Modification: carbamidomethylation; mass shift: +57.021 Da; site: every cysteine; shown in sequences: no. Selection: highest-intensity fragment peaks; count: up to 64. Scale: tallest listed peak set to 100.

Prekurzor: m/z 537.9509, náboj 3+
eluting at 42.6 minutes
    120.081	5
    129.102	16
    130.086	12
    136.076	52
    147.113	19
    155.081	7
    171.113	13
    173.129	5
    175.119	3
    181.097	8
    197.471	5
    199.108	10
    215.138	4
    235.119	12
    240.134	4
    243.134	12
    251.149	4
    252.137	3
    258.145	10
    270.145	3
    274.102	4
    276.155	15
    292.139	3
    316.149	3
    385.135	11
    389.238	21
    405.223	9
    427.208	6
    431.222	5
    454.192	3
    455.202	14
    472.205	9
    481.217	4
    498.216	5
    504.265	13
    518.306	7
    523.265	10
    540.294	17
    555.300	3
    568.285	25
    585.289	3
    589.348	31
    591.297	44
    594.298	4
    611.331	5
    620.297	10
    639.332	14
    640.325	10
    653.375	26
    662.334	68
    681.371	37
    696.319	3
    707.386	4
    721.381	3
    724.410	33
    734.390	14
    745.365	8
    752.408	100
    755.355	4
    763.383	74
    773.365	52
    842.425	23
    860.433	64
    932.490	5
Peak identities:
y1 147.113
y2 276.155
y3 389.238
y4 504.265
y5 591.297
y6 662.334
y7 763.383
y8 860.433
b4 455.202
b5 568.285
b6 681.371
b7 752.408
y1-H2O 129.102
y1-NH3 130.086
y2-H2O 258.145
y7-H2O 745.365
y8-H2O 842.425
b7-H2O 734.390
b9-H2O 932.490
a4 427.208
a5 540.294
a6 653.375
a7 724.410
GP internal 155.081
PT-CO internal 171.113
PT-H2O internal 181.097
PT internal 199.108
LE-CO internal 215.138
PH internal 235.119
LE internal 243.134
HL internal 251.149
APT internal 270.145
ASD internal 274.102
GPH internal 292.139
SDL internal 316.149
GPHL internal 405.223
PTASD internal 472.205
PTASDL internal 585.289
imm(Y) 136.076
Possible peptides:
1) YGPHLLAPTASDLEK - 99%
Elemental formula: C73H114N18O23
Monoisotopic mass: 1610.8304 Da
Mass error: +0.3 ppm
Explained intensity: 79%
Bond coverage: 11 of 14
Residues the ladder does not order: Y1-H4

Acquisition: Biological source: Sordaria macrospora. Sample details: strain: R19027 (wild type); genotype: wild type; genome: PRJNA391581; material: mycelium; time: 7 days; medium: BMM liquid medium; method: trypsin digestion, pH 8. Enzyme: trypsin.